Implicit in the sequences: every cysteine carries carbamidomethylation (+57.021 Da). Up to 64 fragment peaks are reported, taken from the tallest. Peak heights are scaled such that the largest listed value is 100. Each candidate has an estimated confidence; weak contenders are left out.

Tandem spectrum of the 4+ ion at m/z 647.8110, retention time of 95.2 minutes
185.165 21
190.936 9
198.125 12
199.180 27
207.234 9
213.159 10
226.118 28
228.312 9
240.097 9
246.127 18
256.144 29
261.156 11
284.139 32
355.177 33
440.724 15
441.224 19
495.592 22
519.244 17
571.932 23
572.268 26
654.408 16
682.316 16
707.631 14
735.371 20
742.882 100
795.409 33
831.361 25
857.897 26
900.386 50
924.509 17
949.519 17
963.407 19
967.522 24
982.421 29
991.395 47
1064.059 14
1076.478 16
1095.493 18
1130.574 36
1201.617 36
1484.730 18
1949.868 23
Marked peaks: y8 = 967.52 | y9 = 1130.57 | y10 = 1201.62 | y12 = 1484.73 | y12++ = 742.88 | y12+++ = 495.59 | b9 = 831.36 | b10 = 991.40 | y8-H2O = 949.52 | internal PWA = 355.18
Possible sequences:
#1 SGAGREDSACIPWAYYSTVDRVK (0.90)
Mods: only the fixed ones | Calculated mass: 2587.2125 Da | Precursor mass error: +0.9 ppm | Bond coverage: 6 of 22 | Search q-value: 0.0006 | Species: Mus musculus | Measured neutral mass: 2587.215 Da | Order not shown by the fragments: S1-A9, P12-W13, Y16-K23

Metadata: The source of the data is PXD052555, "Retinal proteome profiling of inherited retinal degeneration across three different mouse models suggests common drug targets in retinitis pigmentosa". Species of origin: Mus musculus. Sample details: material: retina; genotype: Pde6b rd10 homozygous; health: retinitis pigmentosa model; time: postnatal day 38; setting: dark rearing to postnatal day 28, then cyclic light rearing for 9 days; sex: male. The protease here was trypsin. The instrument in this experiment was Q Exactive; ions were fragmented by HCD.